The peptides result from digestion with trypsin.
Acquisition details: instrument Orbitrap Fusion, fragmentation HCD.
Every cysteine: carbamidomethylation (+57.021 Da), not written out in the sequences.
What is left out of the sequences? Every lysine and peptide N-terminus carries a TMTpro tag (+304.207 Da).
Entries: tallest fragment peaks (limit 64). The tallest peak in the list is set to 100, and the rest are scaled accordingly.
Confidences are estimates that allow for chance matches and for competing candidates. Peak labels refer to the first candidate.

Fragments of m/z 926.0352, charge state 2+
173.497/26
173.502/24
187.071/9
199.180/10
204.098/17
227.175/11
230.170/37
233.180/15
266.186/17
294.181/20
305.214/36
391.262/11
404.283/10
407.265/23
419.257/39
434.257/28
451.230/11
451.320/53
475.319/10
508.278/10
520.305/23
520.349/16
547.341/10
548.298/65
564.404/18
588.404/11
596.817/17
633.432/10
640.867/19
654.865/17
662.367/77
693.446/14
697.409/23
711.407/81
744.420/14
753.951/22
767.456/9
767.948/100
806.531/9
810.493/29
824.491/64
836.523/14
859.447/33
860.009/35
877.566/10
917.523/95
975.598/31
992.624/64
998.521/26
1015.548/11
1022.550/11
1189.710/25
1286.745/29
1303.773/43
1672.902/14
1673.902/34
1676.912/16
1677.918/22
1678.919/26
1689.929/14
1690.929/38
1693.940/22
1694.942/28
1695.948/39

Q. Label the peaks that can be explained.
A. y1 +K (451.32), y2 +I (564.40), y3 +E (693.45), y4 +L (806.53), y5 +A (877.57), y8 +PSQ (1189.71), b1 +E (434.26), b2 +L (547.34), b3 +D (662.37), precursor-NH3^2+ (917.52), intact tag (305.21)

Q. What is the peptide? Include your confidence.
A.
#1 ELDPSQALEIK, 99%

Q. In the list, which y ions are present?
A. y1, y2, y3, y4, y5 and y8.